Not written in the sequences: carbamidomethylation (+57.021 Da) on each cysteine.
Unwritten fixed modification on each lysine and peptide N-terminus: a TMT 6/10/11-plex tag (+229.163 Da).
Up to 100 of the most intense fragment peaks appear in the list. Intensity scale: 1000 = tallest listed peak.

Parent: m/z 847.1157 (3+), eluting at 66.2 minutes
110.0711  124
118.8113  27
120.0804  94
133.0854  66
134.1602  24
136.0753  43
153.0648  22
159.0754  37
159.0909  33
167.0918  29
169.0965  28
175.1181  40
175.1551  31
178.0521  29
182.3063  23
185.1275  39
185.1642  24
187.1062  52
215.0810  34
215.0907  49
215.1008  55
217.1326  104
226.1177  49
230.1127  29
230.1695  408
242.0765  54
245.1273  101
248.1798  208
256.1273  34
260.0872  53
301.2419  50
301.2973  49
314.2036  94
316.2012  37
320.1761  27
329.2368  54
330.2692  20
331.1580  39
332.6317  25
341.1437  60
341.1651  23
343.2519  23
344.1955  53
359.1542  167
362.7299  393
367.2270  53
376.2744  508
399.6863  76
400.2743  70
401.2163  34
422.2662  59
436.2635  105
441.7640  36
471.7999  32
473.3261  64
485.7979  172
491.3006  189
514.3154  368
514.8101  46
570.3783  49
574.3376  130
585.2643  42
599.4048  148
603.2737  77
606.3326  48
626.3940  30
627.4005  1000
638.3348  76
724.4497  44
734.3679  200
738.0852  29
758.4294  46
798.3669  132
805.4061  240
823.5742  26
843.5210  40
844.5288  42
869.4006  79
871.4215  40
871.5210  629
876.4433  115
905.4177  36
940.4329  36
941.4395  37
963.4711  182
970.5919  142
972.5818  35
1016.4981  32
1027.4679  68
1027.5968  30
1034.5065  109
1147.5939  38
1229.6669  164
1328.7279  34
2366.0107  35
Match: VANLPFVGSDVLASAACM[+15.9949]DK (99%)
Modified residues: oxidation on M18
Formula: C105[13C]8H185N25[15N]2O34S2
Theoretical neutral mass: 2538.3228 Da
Mass error: +1.0 ppm
Explained intensity: 70%
Bonds covered: 16 of 19
Observed mass: 2538.325 Da
Residues whose order the peaks leave open: G8-D10, L12-A13
Peak assignments:
* 120.08 = immonium F
* 159.08 = internal AS
* 185.13 = internal LA
* 187.11 = internal DV-28
* 215.10 = internal DV
* 217.13 = internal PF-28
* 230.11 = internal ASA
* 230.17 = whole tag
* 242.08 = internal GSD-18
* 245.13 = internal PF
* 260.09 = internal GSD
* 301.24 = a1
* 329.24 = b1
* 344.20 = internal PFV
* 359.15 = internal VGSD
* 376.27 = y1
* 399.69 = y4^2
* 400.27 = b2
* 401.22 = internal PFVG
* 491.30 = y2
* 514.32 = b3
* 574.34 = y3-64
* 599.40 = a4
* 603.27 = internal PFVGSD
* 627.40 = b4
* 638.33 = y3
* 724.45 = b5
* 734.37 = y4-64
* 798.37 = y4
* 805.41 = y5-64
* 843.52 = a6
* 844.53 = a6 13C
* 869.40 = y5
* 871.52 = b6
* 876.44 = y6-64
* 940.43 = y6
* 941.44 = y6 13C
* 963.47 = y7-64
* 970.59 = b7
* 1027.47 = y7
* 1034.51 = y8-64
* 1147.59 = y9-64
* 1229.67 = b10
* 1328.73 = b11

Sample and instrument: For digestion, trypsin was used.